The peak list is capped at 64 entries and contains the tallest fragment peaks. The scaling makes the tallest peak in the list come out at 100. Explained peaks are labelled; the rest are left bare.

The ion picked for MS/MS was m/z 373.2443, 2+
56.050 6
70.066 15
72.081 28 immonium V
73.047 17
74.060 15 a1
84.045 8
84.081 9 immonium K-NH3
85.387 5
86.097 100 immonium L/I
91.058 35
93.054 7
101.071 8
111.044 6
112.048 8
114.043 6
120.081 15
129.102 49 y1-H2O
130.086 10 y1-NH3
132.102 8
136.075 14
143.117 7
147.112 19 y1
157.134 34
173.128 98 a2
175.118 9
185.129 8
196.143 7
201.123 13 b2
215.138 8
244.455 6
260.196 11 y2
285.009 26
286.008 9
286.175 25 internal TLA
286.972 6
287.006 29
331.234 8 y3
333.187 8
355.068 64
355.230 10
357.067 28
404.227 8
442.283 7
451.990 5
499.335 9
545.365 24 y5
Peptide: TVTLALK (very likely, 95%)
Mods: none | Monoisotopic mass: 744.4745 Da | Mass error: -0.7 ppm | Cleavages seen: 4 of 6 | Source protein: endopeptidase La (BATR1942_05310, A0ABM5LW87) | Location: 192-198 | Species: Bacillus atrophaeus | Order taken from the database: T1-V2, T3-L4

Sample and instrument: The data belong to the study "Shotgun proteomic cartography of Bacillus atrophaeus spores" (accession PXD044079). Organism: Bacillus atrophaeus ATCC 9372. Conditions of this sample: strain: ATCC 9372; material: spores; extract: SDS-PAGE single band, trypsin digest. The sample was digested using trypsin. Source instrument: Q Exactive HF.